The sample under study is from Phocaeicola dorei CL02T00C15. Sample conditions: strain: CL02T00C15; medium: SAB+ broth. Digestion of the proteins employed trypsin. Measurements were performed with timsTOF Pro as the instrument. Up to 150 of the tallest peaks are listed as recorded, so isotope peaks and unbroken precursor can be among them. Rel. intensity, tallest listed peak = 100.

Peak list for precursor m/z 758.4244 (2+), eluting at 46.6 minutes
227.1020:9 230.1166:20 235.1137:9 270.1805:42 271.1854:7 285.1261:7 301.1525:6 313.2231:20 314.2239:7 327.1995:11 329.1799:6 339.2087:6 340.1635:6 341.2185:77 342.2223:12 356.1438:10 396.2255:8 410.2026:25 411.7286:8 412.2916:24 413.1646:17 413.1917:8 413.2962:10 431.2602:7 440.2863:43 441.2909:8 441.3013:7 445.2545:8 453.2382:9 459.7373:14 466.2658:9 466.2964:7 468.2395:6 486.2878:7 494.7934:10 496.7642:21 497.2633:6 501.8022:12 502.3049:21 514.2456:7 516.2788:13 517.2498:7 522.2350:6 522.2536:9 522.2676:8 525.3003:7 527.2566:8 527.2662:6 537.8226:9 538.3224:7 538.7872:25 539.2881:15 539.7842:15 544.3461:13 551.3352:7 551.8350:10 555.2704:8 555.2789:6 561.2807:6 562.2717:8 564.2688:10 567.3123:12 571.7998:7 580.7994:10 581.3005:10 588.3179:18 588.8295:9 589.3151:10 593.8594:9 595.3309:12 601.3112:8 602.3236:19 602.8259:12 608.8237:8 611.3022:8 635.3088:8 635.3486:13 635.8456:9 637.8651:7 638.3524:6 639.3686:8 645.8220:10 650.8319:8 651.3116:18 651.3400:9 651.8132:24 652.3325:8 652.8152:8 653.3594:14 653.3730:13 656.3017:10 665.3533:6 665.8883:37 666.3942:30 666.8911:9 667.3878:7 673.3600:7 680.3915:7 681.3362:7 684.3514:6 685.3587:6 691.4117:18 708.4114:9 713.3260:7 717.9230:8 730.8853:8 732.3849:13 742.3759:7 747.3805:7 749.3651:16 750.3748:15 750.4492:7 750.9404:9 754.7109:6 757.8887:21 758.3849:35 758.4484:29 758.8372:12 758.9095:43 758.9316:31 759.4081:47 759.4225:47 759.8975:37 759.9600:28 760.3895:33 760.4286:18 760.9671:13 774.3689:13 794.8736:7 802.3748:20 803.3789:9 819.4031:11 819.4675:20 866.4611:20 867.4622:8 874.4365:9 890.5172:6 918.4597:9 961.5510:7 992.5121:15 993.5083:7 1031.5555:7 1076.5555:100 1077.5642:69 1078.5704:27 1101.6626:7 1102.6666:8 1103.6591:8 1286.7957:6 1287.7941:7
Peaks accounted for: y10 (1076.56) | b4 (341.22) | y10 isotope (1077.56) | b5 (440.29) | b3 (270.18) | y10 2nd isotope (1078.57) | y10++ (538.79) | a5 (412.29) | a4 (313.22) | y11++ (588.32) | y10++ isotope (539.29) | b4 isotope (342.22) | a5 isotope (413.30) | y4 (466.27) | int(PEVGEV) (611.30) | b5 isotope (441.29) | b3 isotope (271.19) | a4 isotope (314.22)
Leading candidate: GIVAVPEVGEVYVGK [90%]
Modified residues: none | Calculated monoisotopic mass: 1514.8344 Da | Explained intensity: 24% | Bond coverage: 4 of 14 | Protein: Polyribonucleotide nucleotidyltransferase (pnp, A0AA37KL73) | Species: Phocaeicola dorei | Precursor neutral mass: 1514.834 Da | Order not fixed by the main ion series: G1-V3, P6-V11, Y12-K15